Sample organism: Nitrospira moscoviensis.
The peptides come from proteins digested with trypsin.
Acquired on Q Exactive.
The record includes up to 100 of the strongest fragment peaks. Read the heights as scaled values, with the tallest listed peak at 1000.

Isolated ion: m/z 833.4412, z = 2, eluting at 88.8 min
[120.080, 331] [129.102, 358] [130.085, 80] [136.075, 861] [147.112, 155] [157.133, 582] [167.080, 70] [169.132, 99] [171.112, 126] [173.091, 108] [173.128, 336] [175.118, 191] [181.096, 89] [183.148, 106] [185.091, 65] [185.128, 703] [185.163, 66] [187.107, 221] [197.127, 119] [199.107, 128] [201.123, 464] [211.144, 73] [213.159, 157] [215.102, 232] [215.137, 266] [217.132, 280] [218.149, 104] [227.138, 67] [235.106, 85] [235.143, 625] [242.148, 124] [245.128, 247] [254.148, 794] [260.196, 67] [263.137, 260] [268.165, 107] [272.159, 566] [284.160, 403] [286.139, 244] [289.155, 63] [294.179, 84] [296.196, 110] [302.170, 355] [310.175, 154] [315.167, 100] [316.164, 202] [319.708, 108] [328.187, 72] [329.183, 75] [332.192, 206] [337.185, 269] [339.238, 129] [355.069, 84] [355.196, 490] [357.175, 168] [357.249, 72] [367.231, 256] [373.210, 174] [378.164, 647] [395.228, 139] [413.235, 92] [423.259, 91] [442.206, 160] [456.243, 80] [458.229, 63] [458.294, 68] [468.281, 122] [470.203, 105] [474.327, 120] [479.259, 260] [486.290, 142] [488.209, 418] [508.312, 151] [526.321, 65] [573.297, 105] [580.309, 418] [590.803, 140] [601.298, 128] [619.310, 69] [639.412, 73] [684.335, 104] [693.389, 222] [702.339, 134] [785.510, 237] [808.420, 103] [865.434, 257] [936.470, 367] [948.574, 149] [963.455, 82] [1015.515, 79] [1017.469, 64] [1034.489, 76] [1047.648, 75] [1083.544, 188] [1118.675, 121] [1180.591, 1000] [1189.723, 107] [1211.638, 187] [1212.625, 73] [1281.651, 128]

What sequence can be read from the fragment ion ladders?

Neutral mass 1664.868 Da (precursor m/z 833.4412, 2+).

Stepping through the y ions from the C-terminus, beginning from water plus a proton (19.018):
y1 147.112: +128.094 = K
y2 218.149: +71.037 = A
y3 332.192: +114.043 = N
y4 479.259: +147.067 = F
y5 580.309: +101.050 = T
y6 693.389: +113.080 = L/I
y7 808.420: +115.031 = D
y8 865.434: +57.014 = G
y9 936.470: +71.036 = A
y10 1083.544: +147.074 = F
y11 1180.591: +97.047 = P
y12 1281.651: +101.060 = T
From the final y ion to the whole peptide (MH+): 384.22 = a stretch that the mass alone does not identify

b ladder, starting at 1.007 for a proton, read from the N-terminus:
b2 185.128: +184.121 = possibly A + L/I (order not shown)
b3 272.159: +87.031 = S
b5 486.290: +214.131 = possibly L/I + T (order not shown)

Joining the ladders at b 272.159 and y 1281.651: 113.07 = L/I

From these steps alone: [gap 184.121]SLTPFAGDLTFNAK. Read L as L or I.

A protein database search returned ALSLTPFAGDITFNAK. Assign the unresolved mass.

184.121 = AL (calculated 184.121)
Total: 1664.877 Da calculated, 1664.868 Da from the precursor.

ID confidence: very high
Fragment ions:
- y(1), 147.112
- y(2), 218.149
- y(3), 332.192
- y(4), 479.259
- y(5), 580.309
- y(6), 693.389
- y(7), 808.420
- y(8), 865.434
- y(9), 936.470
- y(10), 1083.544
- y(11), 1180.591
- y(11)²⁺, 590.803
- y(12), 1281.651
- b(2), 185.128
- b(3), 272.159
- b(5), 486.290
- y(1)-H2O, 129.102
- y(1)-NH3, 130.085
- y(2)-NH3, 201.123
- y(3)-NH3, 315.167
- b(3)-H2O, 254.148
- b(4)-H2O, 367.231
- b(5)-H2O, 468.281
- a(2), 157.133
- a(5), 458.294
- internal-SLT-H2O, 284.160
- internal-GDI, 286.139
- internal-SLT, 302.170
- internal-PFA, 316.164
- internal-AGDI, 357.175
- internal-PFAGD, 488.209
- internal-PFAGDI, 601.298
- Imm-F, 120.080
Apparently also in the isolation window: YVDVAAVYPTITILK (2+), giving y(2) 260.196, b(2) 263.137, b(3) 378.164, y(4) 474.327, b(6) 619.310, y(7) 785.510, y(8) 948.574, y(10) 1118.675